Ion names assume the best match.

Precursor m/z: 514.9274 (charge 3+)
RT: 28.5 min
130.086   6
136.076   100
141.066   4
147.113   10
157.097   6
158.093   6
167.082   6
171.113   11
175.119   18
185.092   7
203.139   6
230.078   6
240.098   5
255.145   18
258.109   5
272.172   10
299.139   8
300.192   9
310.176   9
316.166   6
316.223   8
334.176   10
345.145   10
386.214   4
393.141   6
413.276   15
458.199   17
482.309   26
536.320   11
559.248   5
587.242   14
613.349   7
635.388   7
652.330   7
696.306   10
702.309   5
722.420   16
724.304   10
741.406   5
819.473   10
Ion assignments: 158.093 y1-17 | 175.119 y1 | 458.199 b4 | 536.320 y4 | 559.248 a5 | 587.242 b5 | 635.388 y5 | 696.306 a6 | 722.420 y6 | 724.304 b6 | 819.473 y7
Leading candidate: GREDEHPSVTLFR
Confidence: very strong
Mods: none
Monoisotopic mass: 1541.7587 Da
Precursor error: +1.1 ppm
Intensity explained: 27%
Backbone bonds with an ion: 7 of 12
Source protein: N-acyl-aliphatic-L-amino acid amidohydrolase (ACY1, F6R8T8)

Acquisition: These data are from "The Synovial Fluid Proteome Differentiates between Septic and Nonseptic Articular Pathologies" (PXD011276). This one is from Equus caballus. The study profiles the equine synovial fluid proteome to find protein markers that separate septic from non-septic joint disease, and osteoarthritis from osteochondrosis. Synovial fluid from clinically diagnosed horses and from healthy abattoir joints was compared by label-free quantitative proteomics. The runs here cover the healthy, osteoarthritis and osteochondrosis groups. Sample conditions: material: synovial fluid; health: osteoarthritis; extract: ProteoMiner low-abundance protein enrichment, on-bead tryptic digest. Cleavage enzyme: trypsin. MS/MS acquired on Q Exactive.